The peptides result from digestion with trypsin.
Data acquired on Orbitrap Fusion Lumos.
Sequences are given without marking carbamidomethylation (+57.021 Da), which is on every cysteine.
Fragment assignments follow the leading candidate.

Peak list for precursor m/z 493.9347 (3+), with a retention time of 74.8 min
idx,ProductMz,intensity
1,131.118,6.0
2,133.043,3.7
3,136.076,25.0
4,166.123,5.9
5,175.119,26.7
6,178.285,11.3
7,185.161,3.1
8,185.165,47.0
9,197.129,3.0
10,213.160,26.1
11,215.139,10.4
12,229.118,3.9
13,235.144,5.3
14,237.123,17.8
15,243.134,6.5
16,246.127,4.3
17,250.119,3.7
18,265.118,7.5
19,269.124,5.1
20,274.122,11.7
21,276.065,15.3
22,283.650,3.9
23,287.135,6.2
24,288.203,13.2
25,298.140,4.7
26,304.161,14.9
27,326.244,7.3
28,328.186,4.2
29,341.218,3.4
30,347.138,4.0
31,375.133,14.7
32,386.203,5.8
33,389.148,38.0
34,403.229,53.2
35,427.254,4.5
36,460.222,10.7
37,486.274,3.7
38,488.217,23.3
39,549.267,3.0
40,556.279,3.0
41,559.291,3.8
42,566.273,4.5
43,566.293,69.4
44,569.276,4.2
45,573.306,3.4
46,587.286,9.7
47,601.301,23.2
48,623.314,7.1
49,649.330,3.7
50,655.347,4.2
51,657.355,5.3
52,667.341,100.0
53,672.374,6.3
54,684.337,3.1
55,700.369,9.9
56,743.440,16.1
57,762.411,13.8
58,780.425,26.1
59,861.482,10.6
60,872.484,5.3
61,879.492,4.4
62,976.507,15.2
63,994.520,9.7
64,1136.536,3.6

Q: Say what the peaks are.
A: 175.119 = y1 +R, 304.161 = y2 +E, 403.229 = y3 +V, 566.293 = y4 +Y, 283.650 = y4^2, 667.341 = y5 +T, 780.425 = y6 +L, 879.492 = y7 +V, 994.520 = y8 +D, 213.160 = b2 +LV, 326.244 = b3 +L, 486.274 = b4 +C, 601.301 = b5 +D, 700.369 = b6 +V, 287.135 = y2-NH3, 386.203 = y3-NH3, 549.267 = y4-NH3, 649.330 = y5-H2O, 762.411 = y6-H2O, 861.482 = y7-H2O, 976.507 = y8-H2O, 1136.536 = y9-H2O, 185.165 = a2, 573.306 = a5, 672.374 = a6, 197.129 = internal-LT-H2O, 215.139 = internal-LT, 229.118 = internal-VE, 237.123 = internal-TY-CO, 246.127 = internal-LC-CO, 265.118 = internal-TY, 274.122 = internal-LC, 276.065 = internal-CD, 328.186 = internal-DVL, 375.133 = internal-CDV, 389.148 = internal-LCD, 488.217 = internal-VLCD, 133.043 = immonium C(cam), 136.076 = immonium Y

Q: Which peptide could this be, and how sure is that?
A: LVLCDVLTYVER [high]

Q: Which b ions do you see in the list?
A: b2, b3, b4, b5 and b6.

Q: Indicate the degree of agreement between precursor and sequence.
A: Calculation gives m/z 493.9340, hence an error of +1.3 ppm.